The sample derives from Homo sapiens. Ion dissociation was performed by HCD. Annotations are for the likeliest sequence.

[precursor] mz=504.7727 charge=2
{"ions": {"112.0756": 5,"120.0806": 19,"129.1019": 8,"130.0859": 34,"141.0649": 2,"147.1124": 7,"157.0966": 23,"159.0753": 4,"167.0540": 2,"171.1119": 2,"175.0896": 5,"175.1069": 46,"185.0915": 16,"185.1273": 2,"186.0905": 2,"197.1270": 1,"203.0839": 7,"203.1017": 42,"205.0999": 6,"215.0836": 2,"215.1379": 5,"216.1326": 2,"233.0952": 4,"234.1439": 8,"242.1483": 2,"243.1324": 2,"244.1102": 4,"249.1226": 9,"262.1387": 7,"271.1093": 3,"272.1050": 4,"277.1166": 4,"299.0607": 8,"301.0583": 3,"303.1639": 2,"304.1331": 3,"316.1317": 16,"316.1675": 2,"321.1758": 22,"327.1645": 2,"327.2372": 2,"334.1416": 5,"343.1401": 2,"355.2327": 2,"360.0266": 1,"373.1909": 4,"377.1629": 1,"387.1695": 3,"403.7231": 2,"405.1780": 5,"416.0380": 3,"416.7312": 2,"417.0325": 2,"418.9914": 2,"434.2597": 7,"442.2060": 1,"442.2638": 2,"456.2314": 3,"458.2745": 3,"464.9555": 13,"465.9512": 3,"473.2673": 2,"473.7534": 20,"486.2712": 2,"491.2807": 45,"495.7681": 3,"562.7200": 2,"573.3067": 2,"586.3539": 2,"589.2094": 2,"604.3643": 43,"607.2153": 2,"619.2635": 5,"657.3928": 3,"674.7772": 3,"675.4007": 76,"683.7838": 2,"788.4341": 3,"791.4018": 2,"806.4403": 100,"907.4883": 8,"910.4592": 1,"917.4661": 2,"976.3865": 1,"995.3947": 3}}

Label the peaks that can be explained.
y1 +K: 147.1124
y2 +S: 234.1439
y3 +S: 321.1758
y4 +L: 434.2597
y5 +G: 491.2807
y6 +L: 604.3643
y7 +A: 675.4007
y8 +M: 806.4403
y8++: 403.7231
y9 +T: 907.4883
b2 +TT: 203.1017
b3 +M: 334.1416
b4 +A: 405.1780
y1-H2O: 129.1019
y1-NH3: 130.0859
y2-H2O: 216.1326
y3-H2O: 303.1639
y5-H2O: 473.2673
y6-H2O: 586.3539
y7-H2O: 657.3928
y8-H2O: 788.4341
b2-H2O: 185.0915
b3-H2O: 316.1317
b4-H2O: 387.1695
a2: 175.1069
prec-H2O++: 495.7681
LG internal: 171.1119
MA-CO internal: 175.0896
AL internal: 185.1273
MA internal: 203.0839
TM-CO internal: 205.0999
TM-H2O internal: 215.0836
TM internal: 233.0952
ALG internal: 242.1483
TMA internal: 304.1331
MAL internal: 316.1675
ALGL internal: 355.2327
MALG internal: 373.1909

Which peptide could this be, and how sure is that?
TTMALGLSSK, 99%

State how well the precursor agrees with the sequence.
Calculation gives m/z 504.7733, hence an error of -1.3 ppm.

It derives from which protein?
RUN domain-containing protein 3A (RUNDC3A, Q59EK9), residues 8 to 17.

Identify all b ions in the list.
b2, b3 and b4.